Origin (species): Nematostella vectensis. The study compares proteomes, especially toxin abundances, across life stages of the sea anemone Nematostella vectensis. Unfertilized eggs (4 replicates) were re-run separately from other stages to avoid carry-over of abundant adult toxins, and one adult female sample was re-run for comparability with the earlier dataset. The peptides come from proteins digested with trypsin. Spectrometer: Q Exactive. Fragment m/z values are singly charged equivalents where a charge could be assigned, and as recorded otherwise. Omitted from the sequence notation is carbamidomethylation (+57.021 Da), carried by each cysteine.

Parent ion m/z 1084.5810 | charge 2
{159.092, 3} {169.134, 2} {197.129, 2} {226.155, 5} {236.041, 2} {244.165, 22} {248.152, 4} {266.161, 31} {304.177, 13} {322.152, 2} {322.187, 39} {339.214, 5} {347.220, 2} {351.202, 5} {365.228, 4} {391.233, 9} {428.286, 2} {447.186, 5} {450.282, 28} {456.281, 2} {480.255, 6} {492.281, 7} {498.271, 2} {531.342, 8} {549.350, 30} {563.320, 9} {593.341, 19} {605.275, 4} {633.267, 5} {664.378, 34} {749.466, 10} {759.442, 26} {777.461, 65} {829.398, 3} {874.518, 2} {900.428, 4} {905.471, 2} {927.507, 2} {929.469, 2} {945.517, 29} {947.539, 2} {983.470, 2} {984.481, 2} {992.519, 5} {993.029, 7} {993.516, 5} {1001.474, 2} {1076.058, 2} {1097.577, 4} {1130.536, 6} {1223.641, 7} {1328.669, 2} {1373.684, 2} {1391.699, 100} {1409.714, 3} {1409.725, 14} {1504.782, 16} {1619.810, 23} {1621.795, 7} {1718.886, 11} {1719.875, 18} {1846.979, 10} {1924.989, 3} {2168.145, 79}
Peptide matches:
1. AIHKVDIPSFDWPVATFPK - 0.99
Mods: none
Elemental formula: C105H154N24O26
Species: Nematostella vectensis
Residues whose order the peaks leave open: A1-I2, S9-D11, P13-V14, P18-K19
What each peak is:
{159.092, 3} [immonium W] {169.134, 2} [int(PV-CO)] {197.129, 2} [int(PV)] {226.155, 5} [y2-H2O] {236.041, 2} [?] {244.165, 22} [y2] {248.152, 4} [?] {266.161, 31} [int(HK)] {304.177, 13} [b3-H2O] {322.152, 2} [?] {322.187, 39} [b3] {339.214, 5} [?] {347.220, 2} [?] {351.202, 5} [?] {365.228, 4} [int(HKV)] {391.233, 9} [y3] {428.286, 2} [?] {447.186, 5} [int(PSFD)] {450.282, 28} [b4] {456.281, 2} [int(KVDI)] {480.255, 6} [int(HKVD)] {492.281, 7} [y4] {498.271, 2} [?] {531.342, 8} [b5-H2O] {549.350, 30} [b5] {563.320, 9} [y5] {593.341, 19} [?] {605.275, 4} [?] {633.267, 5} [int(PSFDW)] {664.378, 34} [b6] {749.466, 10} [a7] {759.442, 26} [y7] {777.461, 65} [b7] {829.398, 3} [?] {874.518, 2} [b8] {900.428, 4} [?] {905.471, 2} [?] {927.507, 2} [y8-H2O] {929.469, 2} [?] {945.517, 29} [y8] {947.539, 2} [?] {983.470, 2} [?] {984.481, 2} [?] {992.519, 5} [y17++] {993.029, 7} [?] {993.516, 5} [?] {1001.474, 2} [?] {1076.058, 2} [prec-NH3++] {1097.577, 4} [?] {1130.536, 6} [?] {1223.641, 7} [b11] {1328.669, 2} [?] {1373.684, 2} [y12-H2O] {1391.699, 100} [y12] {1409.714, 3} [?] {1409.725, 14} [b12] {1504.782, 16} [y13] {1619.810, 23} [y14] {1621.795, 7} [?] {1718.886, 11} [y15] {1719.875, 18} [y15 13C] {1846.979, 10} [y16] {1924.989, 3} [b17] {2168.145, 79} [prec]